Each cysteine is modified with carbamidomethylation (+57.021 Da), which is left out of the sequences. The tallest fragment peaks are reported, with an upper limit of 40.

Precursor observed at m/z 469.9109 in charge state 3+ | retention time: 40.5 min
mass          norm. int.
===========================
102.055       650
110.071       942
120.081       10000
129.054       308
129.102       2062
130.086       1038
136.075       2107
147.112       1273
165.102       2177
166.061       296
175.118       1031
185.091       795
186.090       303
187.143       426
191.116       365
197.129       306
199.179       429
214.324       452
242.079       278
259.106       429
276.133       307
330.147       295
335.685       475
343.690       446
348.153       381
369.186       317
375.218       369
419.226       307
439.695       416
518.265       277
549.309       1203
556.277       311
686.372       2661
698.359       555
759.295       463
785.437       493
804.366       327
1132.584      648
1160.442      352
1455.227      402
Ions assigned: y1 at 175.118 | y4 at 549.309 | y5 at 686.372 | y5++ at 343.690 | y6 at 785.437 | y8++ at 518.265 | y9 at 1132.584 | b2 at 276.133 | b2-NH3 at 259.106 | PS internal at 185.091 | PSY internal at 348.153 | imm H at 110.071 | imm F at 120.081 | imm Y at 136.075
Candidate sequences:
  FQPSYVHQVFR [0.99]
Chemical formula: C67H94N18O16 | Cleavages seen: 6 of 10 | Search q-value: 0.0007

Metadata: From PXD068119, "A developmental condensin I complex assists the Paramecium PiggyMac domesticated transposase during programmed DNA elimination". Derived from Paramecium tetraurelia. The study asks how the Paramecium PiggyMac (Pgm) domesticated transposase and its PgmL partners are targeted during programmed DNA elimination. Proximity labelling proteomes of Pgm and PgmL4a revealed condensin I subunits, and immunoprecipitations of a developmental condensin tested its physical links to the cleavage machinery. Digested with trypsin. Acquisition instrument: timsTOF Pro 2.